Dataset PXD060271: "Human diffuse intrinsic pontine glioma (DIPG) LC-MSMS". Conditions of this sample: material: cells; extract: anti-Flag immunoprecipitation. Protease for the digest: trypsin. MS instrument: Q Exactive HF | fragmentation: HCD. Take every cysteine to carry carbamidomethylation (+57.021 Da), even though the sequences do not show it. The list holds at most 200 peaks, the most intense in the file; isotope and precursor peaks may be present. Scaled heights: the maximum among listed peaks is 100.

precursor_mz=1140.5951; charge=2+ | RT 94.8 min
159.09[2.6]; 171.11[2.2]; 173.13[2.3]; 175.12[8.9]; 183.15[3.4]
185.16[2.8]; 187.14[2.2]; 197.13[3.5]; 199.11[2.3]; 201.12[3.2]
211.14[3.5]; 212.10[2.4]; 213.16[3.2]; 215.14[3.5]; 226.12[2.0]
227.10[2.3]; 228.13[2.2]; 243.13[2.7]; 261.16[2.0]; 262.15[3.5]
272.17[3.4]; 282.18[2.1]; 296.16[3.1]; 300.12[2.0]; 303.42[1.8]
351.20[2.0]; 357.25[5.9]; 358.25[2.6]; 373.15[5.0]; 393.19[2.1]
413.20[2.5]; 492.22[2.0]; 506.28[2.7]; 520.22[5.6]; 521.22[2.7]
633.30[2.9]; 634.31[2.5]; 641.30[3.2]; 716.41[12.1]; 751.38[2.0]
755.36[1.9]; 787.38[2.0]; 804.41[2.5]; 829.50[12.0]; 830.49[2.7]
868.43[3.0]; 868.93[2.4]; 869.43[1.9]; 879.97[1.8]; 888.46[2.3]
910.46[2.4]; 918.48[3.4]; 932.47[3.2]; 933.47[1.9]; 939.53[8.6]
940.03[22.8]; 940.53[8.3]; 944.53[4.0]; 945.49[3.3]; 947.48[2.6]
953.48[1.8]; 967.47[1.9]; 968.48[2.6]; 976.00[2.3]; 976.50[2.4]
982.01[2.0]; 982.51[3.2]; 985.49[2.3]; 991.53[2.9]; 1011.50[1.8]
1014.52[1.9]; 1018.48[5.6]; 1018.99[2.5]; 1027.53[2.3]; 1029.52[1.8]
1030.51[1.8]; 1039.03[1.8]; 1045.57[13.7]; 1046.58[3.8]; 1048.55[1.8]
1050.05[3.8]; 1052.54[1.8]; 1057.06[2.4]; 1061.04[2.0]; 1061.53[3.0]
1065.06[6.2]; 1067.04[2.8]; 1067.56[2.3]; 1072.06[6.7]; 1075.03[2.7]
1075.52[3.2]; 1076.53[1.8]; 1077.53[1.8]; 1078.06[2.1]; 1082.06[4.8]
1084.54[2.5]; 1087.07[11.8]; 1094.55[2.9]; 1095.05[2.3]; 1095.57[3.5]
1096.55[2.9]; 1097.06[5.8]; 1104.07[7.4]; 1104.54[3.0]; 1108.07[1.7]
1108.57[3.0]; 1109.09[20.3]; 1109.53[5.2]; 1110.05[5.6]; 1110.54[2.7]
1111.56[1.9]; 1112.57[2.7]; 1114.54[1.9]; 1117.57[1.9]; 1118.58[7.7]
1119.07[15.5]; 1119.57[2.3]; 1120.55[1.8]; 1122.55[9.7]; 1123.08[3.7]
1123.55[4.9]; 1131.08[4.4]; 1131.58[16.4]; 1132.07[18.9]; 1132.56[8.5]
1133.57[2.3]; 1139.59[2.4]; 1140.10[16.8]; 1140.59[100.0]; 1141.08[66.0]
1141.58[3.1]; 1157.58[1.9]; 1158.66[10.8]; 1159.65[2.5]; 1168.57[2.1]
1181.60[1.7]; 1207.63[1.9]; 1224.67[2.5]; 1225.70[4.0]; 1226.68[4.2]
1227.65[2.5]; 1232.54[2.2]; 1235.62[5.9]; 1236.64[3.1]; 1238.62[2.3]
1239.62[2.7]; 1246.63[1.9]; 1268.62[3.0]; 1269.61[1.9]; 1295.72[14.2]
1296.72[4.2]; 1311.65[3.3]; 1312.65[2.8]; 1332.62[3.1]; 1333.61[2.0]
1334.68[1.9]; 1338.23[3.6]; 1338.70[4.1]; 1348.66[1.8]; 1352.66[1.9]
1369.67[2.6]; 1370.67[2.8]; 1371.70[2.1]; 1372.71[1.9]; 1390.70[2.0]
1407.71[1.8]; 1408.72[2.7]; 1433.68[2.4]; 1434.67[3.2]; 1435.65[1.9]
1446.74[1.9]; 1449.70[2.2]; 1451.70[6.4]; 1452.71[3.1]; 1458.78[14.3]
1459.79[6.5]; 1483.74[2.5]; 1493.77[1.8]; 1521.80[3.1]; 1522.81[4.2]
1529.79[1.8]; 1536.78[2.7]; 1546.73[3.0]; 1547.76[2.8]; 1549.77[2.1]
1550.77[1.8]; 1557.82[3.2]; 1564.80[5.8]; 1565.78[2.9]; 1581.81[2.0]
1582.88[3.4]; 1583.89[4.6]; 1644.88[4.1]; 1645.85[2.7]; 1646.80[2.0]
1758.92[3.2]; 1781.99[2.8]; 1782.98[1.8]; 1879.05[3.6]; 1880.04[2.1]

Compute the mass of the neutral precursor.
In daltons, 2279.176, from (m/z − 1.00728) × 2.

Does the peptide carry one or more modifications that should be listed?
No modification to report.

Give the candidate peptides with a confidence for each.
FGLGFNSVYHITDIPIIMSR, confident

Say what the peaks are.
175.12 y1 +R, 262.15 y2 +S, 393.19 y3 +M, 506.28 y4 +I, 716.41 y6 +PI, 829.50 y7 +I, 944.53 y8 +D, 1045.57 y9 +T, 1158.66 y10 +I, 1295.72 y11 +H, 1458.78 y12 +Y, 1557.82 y13 +V, 1644.88 y14 +S, 1758.92 y15 +N, 879.97 y15++, 982.01 y17++ +GF, 985.49 b9, 1122.55 b10 +H, 1235.62 b11 +I, 1451.70 b13 +TD, 1564.80 b14 +I, 804.41 b8-H2O, 967.47 b9-H2O, 1104.54 b10-H2O, 1433.68 b13-H2O, 1434.67 b13-NH3, 1547.76 b14-NH3, 1094.55 a10, 1207.63 a11, 1536.78 a14, 1131.58 prec-H2O++, 1140.59 prec++, 228.13 internal-GLG, 982.51 y17++ isotope, 1046.58 y9 isotope, 1123.55 b10 isotope, 1132.07 prec-H2O++ isotope, 1296.72 y11 isotope, 1452.71 b13 isotope, 1459.79 y12 isotope

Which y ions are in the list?
y1, y2, y3, y4, y6, y7, y8, y9, y10, y11, y12, y13, y14, y15 and y17.

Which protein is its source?
Sacsin (SACS, Q9NZJ4), residues 1556 to 1575.